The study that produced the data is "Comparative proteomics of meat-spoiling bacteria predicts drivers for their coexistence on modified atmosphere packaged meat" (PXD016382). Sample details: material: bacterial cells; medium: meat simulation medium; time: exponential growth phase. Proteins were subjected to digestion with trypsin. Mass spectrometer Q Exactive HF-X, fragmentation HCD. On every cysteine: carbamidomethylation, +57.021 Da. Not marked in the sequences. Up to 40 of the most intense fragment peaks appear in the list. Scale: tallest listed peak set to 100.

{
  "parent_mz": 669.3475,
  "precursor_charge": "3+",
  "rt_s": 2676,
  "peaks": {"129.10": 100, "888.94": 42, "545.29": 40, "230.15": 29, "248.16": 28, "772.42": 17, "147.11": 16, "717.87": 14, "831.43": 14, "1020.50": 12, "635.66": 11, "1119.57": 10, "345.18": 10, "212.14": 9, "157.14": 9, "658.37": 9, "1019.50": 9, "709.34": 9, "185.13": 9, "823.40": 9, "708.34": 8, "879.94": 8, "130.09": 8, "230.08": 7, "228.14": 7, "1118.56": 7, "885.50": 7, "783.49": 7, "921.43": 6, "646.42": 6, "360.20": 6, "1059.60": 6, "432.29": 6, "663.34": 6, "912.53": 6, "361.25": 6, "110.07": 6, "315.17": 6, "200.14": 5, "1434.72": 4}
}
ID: TKDGGLSCQFEHTLAITK (0.50); alternatively TKDGGISCQFEHTLAITK (0.50)
The I/L forms fit the peaks equally well.
Peaks accounted for (top candidate):
y1-H2O	129.10
y16++	888.94
b2	230.15
y2	248.16
y1	147.11
y12++	717.87
y15++	831.43
y17+++	635.66
b3	345.18
b2-H2O	212.14
internal LA-CO	157.14
internal LA	185.13
b15++	823.40
b16++	879.94
y1-NH3	130.09
internal DGG	230.08
internal GGL	228.14
y7	783.49
y6	646.42
y9	1059.60
y4	432.29
precursor-H2O+++	663.34
y8	912.53
y3	361.25
immonium H	110.07
internal GGLS	315.17
y12	1434.72